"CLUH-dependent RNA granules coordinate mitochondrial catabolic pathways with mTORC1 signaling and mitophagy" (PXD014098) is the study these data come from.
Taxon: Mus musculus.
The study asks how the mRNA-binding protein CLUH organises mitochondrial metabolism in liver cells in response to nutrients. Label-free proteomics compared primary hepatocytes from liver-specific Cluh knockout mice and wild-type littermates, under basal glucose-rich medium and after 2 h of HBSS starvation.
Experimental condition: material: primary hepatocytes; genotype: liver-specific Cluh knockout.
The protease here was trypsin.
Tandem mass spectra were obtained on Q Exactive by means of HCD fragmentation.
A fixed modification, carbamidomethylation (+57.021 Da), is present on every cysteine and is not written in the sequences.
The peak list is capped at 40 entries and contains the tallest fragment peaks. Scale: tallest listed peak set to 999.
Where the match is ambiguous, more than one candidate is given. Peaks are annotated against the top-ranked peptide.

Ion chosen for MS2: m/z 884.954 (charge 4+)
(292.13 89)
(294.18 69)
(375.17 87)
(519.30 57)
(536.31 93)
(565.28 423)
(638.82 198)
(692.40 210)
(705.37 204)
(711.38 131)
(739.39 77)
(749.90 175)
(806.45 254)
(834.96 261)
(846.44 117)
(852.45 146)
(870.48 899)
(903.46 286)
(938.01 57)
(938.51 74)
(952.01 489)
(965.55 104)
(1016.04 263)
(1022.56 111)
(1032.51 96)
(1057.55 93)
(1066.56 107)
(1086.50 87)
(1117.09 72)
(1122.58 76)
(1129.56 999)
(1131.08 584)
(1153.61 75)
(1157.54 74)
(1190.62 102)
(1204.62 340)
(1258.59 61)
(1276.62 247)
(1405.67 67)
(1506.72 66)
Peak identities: 519.30 = y4, 846.44 = y7 +PTE, 903.46 = y8 +G, 1032.51 = y9 +E, 1129.56 = y10 +P, 565.28 = y10++, 1276.62 = y11 +F, 638.82 = y11++, 1405.67 = y12 +E, 1506.72 = y13 +T, 870.48 = b8, 749.90 = b13++, 806.45 = b14++ +L, 834.96 = b15++ +G, 952.01 = b17++ +AY, 1016.04 = b18++ +Q, 1066.56 = b19++ +T, 711.38 = b19+++, 1131.08 = b20++ +E, 1204.62 = b21++ +F, 852.45 = b8-H2O, 1057.55 = b19-H2O++, 1122.58 = b20-NH3++, 292.13 = internal YQ
Best match: RSEEALALPRDFLLGAYQTEFPEGPTEQLMK
Confidence: very likely
PTMs: none; Formula: C158H246N40O50S; Bonds covered: 13 of 30; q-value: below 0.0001; Protein's organism: Mus musculus; Order taken from the database: R1-L8, P9-L13, A16-Y17, P25-E27, Q28-K31